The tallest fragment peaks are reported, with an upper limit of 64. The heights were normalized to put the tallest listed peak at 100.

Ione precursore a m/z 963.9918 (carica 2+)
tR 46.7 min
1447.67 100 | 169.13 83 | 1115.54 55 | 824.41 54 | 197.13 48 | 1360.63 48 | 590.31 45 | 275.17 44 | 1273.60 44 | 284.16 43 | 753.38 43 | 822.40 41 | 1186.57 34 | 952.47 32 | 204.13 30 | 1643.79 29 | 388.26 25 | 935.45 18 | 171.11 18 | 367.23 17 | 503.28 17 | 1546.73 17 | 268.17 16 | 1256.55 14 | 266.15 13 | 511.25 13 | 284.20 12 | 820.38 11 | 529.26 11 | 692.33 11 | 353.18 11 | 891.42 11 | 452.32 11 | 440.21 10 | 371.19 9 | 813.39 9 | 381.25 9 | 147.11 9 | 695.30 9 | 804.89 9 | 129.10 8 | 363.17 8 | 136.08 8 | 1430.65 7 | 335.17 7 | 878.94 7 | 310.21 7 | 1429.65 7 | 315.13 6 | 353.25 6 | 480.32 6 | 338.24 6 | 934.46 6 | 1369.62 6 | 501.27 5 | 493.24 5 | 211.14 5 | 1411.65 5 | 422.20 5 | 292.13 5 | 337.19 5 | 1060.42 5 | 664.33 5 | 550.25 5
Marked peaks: 147.11: y1, 204.13: y2, 275.17: y3, 388.26: y4, 503.28: y5, 590.31: y6, 753.38: y7, 824.41: y8, 952.47: y9, 1115.54: y10, 1186.57: y11, 1273.60: y12, 1360.63: y13, 1447.67: y14, 1546.73: y15, 1643.79: y16, 822.40: y16++, 878.94: y17++, 171.11: b2, 284.20: b3, 381.25: b4, 480.32: b5, 129.10: y1-H2O, 934.46: y9-H2O, 935.45: y9-NH3, 1429.65: y14-H2O, 1430.65: y14-NH3, 813.39: y16-H2O++, 353.25: a4, 452.32: a5, 169.13: PV-CO internal, 197.13: PV internal, 211.14: LP internal, 266.15: PVS-H2O internal, 268.17: GLP internal, 284.16: PVS internal, 292.13: YQ internal, 310.21: LPV internal, 363.17: AYQ internal, 367.23: GLPV internal, 371.19: PVSS internal, 529.26: PVSSSA internal, 136.08: Imm-Y
Match: IGLPVSSSAYQAYSDIAGK
Confidence: toss-up, 50%
Could also be: LGLPVSSSAYQAYSDIAGK, toss-up, 50%
Leucine and isoleucine cannot be told apart here.
Observed mass: 1925.969 Da

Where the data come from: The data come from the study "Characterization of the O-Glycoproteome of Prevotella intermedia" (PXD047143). In terms of species, the sample is from Prevotella intermedia ATCC 25611 = DSM 20706. The sample: strain: ATCC 25611. Digested with trypsin. Instrument of acquisition: Orbitrap Fusion Lumos.